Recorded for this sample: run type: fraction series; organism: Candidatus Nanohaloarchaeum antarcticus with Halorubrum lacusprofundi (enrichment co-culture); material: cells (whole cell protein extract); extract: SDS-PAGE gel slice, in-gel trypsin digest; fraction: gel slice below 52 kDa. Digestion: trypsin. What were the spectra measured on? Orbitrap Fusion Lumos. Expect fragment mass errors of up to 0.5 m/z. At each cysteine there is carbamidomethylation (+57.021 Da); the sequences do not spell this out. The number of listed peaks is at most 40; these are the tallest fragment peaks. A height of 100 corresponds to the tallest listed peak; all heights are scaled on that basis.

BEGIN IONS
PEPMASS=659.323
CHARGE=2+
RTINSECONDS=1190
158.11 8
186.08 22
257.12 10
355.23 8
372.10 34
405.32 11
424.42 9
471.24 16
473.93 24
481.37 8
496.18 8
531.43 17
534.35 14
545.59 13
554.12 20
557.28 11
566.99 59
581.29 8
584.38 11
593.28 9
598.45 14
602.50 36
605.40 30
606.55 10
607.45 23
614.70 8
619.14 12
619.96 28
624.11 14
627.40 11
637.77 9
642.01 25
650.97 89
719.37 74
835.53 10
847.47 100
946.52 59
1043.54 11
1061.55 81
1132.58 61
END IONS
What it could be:
1. NAADVKNAETER (99%)
Calculated mass: 1316.6321 Da; Matched intensity: 69%; Bond coverage: 9 of 11; Observed mass: 1316.631 Da
Assignments: b2 186.08, b3 257.12, b4-NH3 355.23, b4 372.10, y3 405.32, y7²⁺ 424.42, b5 471.24, y8²⁺ 473.93, y9²⁺ 531.43, y4 534.35, y10²⁺ 566.99, b6-H2O 581.29, y11-H2O²⁺ 593.28, y11²⁺ 602.50, y5 605.40, y5 13C 606.55, y6 719.37, y7 847.47, y8 946.52, y9-H2O 1043.54, y9 1061.55, y10 1132.58